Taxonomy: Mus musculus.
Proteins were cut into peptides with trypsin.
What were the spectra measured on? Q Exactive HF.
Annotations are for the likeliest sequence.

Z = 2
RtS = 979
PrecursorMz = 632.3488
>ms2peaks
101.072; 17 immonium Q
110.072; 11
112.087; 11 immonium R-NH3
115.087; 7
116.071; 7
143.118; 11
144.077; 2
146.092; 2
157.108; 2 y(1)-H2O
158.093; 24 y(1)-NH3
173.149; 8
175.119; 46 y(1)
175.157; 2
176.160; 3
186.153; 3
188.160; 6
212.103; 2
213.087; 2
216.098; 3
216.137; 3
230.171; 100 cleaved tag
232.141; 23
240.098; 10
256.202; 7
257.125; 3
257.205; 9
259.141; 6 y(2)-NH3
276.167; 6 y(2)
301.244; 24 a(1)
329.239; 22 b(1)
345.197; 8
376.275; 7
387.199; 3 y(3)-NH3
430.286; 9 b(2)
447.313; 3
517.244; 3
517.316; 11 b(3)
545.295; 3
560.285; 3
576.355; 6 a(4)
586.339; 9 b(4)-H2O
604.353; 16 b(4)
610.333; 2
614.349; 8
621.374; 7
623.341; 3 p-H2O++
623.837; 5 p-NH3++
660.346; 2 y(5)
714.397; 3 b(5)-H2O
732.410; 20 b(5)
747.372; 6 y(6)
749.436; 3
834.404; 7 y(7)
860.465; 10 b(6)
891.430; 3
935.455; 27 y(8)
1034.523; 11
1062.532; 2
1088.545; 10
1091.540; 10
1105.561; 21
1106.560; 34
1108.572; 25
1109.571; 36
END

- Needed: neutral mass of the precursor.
  1262.683 Da, which is the difference m/z − 1.00728 multiplied by 2.

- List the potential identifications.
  {"(+229.16)-VTSSQQQTR": 0.99}